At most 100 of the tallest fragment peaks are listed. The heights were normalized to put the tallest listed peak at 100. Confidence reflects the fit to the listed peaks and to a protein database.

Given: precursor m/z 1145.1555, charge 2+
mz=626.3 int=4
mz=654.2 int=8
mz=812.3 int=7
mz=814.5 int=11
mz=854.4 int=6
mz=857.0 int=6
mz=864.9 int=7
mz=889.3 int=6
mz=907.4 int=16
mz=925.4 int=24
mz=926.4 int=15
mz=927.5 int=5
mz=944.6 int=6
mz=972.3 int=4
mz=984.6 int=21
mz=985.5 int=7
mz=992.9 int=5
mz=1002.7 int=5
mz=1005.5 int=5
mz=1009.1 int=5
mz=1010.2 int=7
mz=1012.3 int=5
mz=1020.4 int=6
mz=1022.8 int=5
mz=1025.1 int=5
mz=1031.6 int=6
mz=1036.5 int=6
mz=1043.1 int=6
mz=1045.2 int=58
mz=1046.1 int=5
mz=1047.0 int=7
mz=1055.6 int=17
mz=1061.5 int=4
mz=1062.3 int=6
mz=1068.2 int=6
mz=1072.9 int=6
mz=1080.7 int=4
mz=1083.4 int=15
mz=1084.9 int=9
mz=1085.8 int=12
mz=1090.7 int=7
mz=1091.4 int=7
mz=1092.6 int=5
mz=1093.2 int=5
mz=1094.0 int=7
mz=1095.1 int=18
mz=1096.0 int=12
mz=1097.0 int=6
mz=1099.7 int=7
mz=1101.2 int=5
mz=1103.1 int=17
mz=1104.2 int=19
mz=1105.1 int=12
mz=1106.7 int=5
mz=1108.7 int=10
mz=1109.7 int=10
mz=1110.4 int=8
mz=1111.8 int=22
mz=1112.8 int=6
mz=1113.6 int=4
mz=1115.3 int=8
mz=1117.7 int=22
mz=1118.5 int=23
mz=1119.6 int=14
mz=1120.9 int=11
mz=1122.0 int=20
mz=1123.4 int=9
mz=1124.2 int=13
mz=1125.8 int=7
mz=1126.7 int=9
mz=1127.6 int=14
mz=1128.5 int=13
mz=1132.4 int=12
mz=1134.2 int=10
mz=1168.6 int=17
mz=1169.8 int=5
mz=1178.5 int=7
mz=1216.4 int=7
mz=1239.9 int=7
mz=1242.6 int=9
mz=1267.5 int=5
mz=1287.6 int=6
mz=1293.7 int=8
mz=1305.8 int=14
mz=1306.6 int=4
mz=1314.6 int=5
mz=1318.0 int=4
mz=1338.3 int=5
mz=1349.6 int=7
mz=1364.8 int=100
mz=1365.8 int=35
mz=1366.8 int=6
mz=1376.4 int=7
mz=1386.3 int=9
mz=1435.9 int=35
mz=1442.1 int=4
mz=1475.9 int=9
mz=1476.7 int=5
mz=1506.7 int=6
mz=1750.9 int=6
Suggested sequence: LSPQLDEAAPVLAGLSTPIVVAK (prob. 99%)
Modifications: none
Calculated monoisotopic mass: 2288.2991 Da
Backbone bonds with an ion: 9 of 22
Measured neutral mass: 2288.296 Da
Fragment matches: 1364.8 y14, 1045.2 y21++, 1365.8 y14 isotope, 1435.9 y15, 925.4 b9, 984.6 y10, 1055.6 y11, 1168.6 y12, 907.4 b9-H2O, 926.4 b9 isotope, 1305.8 b13, 814.5 y8, 1475.9 b15, 654.2 b6, 985.5 y10 isotope, 854.4 b8, 1750.9 y18, 1287.6 b13-H2O, 1005.5 b10-NH3, 1169.8 y12 isotope, 1306.6 b13 isotope

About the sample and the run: Protease: trypsin. Method used for fragmentation: CID. Low-resolution MS/MS; allow 0.5 m/z on fragment masses.